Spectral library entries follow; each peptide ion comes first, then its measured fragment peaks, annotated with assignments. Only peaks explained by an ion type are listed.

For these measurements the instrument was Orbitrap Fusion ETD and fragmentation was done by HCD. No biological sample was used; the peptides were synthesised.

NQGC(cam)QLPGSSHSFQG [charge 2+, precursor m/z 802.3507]
101.07[2.8] = imm Q
110.07[1.8] = imm H
133.04[5.5] = imm C(cam)
155.08[2.2] = int. PG
187.07[2.7] = y2-NH3
218.06[2.2] = int. GC(cam)
225.10[1.8] = b2-H2O
226.08[10.5] = b2-NH3
243.11[15.9] = b2
289.09[1.9] = int. C(cam)Q
300.13[5.3] = b3
346.12[2.6] = int. QGC(cam)
432.16[1.8] = a4
443.13[2.5] = b4-NH3
459.20[2.9] = int. GC(cam)QL
460.15[3.8] = b4
466.21[3.0] = int. PGSSH
571.19[2.2] = b5-NH3
575.26[2.8] = y5
588.22[5.8] = b5
627.26[2.4] = b12^2+
683.30[2.8] = b6-H2O
684.27[10.7] = b6-NH3
701.30[13.6] = b6
806.34[4.9] = y8
885.39[3.1] = y9-H2O
886.37[6.1] = y9-NH3
903.40[100.0] = y9
1016.48[13.1] = y10
1127.51[2.9] = y11-NH3
1304.57[2.3] = y12
1361.58[13.0] = y13
Confidence: very high

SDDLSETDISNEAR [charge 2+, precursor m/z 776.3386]
102.06[1.5] = imm E
175.07[3.5] = a2
175.12[10.0] = y1
201.12[13.7] = int. LS
203.07[14.0] = b2
217.08[2.7] = int. SE
229.12[4.8] = int. DL
246.16[8.9] = y2
298.14[2.2] = int. DLS-H2O
300.08[11.2] = b3-H2O
316.15[4.8] = int. DLS
318.09[100.0] = b3
318.13[3.8] = int. SET
403.18[11.5] = a4
431.18[12.6] = b4
489.24[7.3] = y4
518.21[12.2] = b5
576.27[41.5] = y5
629.24[9.0] = b6-H2O
689.36[27.5] = y6
804.39[26.4] = y7
905.43[66.1] = y8
1016.47[9.2] = y9-H2O
1034.47[37.6] = y9
1103.50[11.4] = y10-H2O
1121.51[83.5] = y10
1349.62[3.4] = y12
Confidence: high

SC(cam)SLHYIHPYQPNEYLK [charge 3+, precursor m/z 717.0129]
101.07[12.8] = imm Q
102.05[12.8] = imm E
110.07[88.7] = imm H
129.10[51.5] = y1-H2O
130.09[22.9] = y1-NH3
136.08[79.1] = imm Y
147.11[80.0] = y1
260.20[14.2] = y2
430.17[14.5] = b4-H2O
499.73[46.6] = b8^2+
504.21[16.2] = int. PNEY
552.29[14.4] = y4
576.29[100.0] = y9^2+
685.32[47.0] = b11-NH3^2+
693.81[21.6] = b11^2+
711.02[18.6] = precursor-H2O^3+
711.35[45.5] = precursor-NH3^3+
748.32[19.2] = b6
763.40[73.4] = y6
833.39[13.2] = a7
851.42[55.0] = y13^2+
861.39[42.5] = b7
863.88[63.5] = b14^2+
874.44[17.5] = y7-NH3
891.44[22.3] = y7
951.47[53.6] = y15^2+
970.46[17.6] = a8
998.45[76.6] = b8
1054.52[41.4] = y8
1151.56[51.0] = y9
Confidence: very high

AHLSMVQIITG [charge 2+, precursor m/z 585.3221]
101.07[7.5] = imm Q
104.05[2.2] = imm M
110.07[16.9] = imm H
159.08[7.4] = y2-H2O
173.13[5.5] = int. LS-CO
177.09[52.2] = y2
181.11[1.6] = a2
187.14[4.9] = int. IT-CO
197.13[7.0] = int. IT-H2O
199.18[5.3] = int. II-CO
201.12[5.9] = int. LS
209.10[15.6] = b2
215.14[18.1] = int. IT
227.18[4.1] = int. II
228.14[5.0] = int. VQ
242.15[3.7] = int. QI
251.15[1.7] = int. HL
272.16[4.1] = y3-H2O
290.17[5.7] = y3
320.17[8.1] = b6^2+
322.19[11.0] = b3
328.22[5.2] = int. IIT
384.20[34.0] = b7^2+
385.25[1.8] = y4-H2O
391.21[1.5] = b4-H2O
409.22[5.9] = b4
440.74[10.8] = b8^2+
540.26[13.1] = b5
547.80[5.9] = b10^2+
576.31[1.7] = precursor-H2O^2+
611.34[2.0] = a6
639.33[32.1] = b6
739.40[3.9] = a7
767.39[100.0] = b7
852.48[8.3] = a8
862.47[4.6] = b8-H2O
863.45[4.4] = b8-H2O 13C
880.47[82.9] = b8
943.53[1.6] = y9-H2O
993.55[13.6] = b9
Confidence: very high